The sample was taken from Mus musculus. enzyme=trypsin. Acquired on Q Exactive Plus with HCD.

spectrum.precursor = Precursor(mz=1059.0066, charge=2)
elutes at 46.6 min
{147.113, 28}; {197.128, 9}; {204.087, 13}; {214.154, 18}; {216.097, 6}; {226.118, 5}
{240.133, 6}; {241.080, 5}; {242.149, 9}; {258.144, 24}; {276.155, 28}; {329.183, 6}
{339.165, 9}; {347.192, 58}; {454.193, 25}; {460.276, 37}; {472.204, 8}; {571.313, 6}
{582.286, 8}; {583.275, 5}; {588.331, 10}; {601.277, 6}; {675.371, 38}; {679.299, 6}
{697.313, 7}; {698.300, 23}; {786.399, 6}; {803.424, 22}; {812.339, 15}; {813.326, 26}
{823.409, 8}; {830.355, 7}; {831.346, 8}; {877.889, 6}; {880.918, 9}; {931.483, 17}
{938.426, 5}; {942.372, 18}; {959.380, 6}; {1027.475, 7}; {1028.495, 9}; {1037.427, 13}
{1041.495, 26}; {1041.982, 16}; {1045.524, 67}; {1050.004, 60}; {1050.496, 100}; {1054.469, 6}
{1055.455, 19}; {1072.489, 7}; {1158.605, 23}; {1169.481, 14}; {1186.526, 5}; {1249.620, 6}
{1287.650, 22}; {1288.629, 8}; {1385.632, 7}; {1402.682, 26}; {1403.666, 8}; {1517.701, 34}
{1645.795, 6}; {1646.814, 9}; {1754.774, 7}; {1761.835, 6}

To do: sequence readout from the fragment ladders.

The precursor, m/z 1059.0066 with charge state 2+, has neutral mass 2115.999 Da.

y series, read from the C-terminus, starting from water plus a proton (19.018):
y1 147.113: +128.095 = K
y2 276.155: +129.042 = E
y3 347.192: +71.037 = A
y4 460.276: +113.084 = L/I
y5 588.331: +128.055 = Q
y6 675.371: +87.040 = S
y7 803.424: +128.053 = Q
y8 931.483: +128.059 = Q
y9 1045.524: +114.041 = N
y10 1158.605: +113.081 = L/I
y11 1287.650: +129.045 = E
y12 1402.682: +115.032 = D
y13 1517.701: +115.019 = D
y14 1645.795: +128.094 = K
Last y -> MH+ (whole peptide): 471.21 = an unassigned stretch

b ladder, read from the N-terminal end, beginning with a proton (1.007):
b2 242.149: +241.142 = a gap that fits L/I + Q (order open)
b4 472.204: +230.055 = a mass that would fit D + D
b ion 830.355: +358.151 = an unassigned stretch
b ion 959.380: +129.025 = E
b ion 1186.526: +227.146 = a gap that fits A + R, or K + V, or L/I + N, or Q + V (order open)

From these steps alone: [241.142 Da][230.055 Da]KDDELNQQSQLAEK. Read L as L or I.

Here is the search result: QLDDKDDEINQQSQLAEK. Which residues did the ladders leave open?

241.142 = QL (calculated 241.143)
230.055 = DD (calculated 230.054)
Whole peptide: calculated 2115.992 Da, measured 2115.999.

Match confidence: 0.99
Interpreted peaks: y1 147.113 | a2 214.154 | internal QS 216.097 | b2 242.149 | y2-H2O 258.144 | y2 276.155 | a3 329.183 | b3-H2O 339.165 | y3 347.192 | b4-H2O 454.193 | y4 460.276 | b4 472.204 | y5-NH3 571.313 | b5-H2O 582.286 | b5-NH3 583.275 | y5 588.331 | y6 675.371 | b6-H2O 697.313 | b6-NH3 698.300 | y7-NH3 786.399 | y7 803.424 | b7-H2O 812.339 | b7-NH3 813.326 | y14^2 823.409 | b7 830.355 | y15^2 880.918 | y8 931.483 | y16^2 938.426 | b8-NH3 942.372 | b8 959.380 | y9-NH3 1028.495 | y9 1045.524 | prec-H2O^2 1050.004 | prec-NH3^2 1050.496 | b9-H2O 1054.469 | b9-NH3 1055.455 | b9 1072.489 | y10 1158.605 | b10-NH3 1169.481 | b10 1186.526 | y11 1287.650 | y12-NH3 1385.632 | y12 1402.682 | y13 1517.701 | y14 1645.795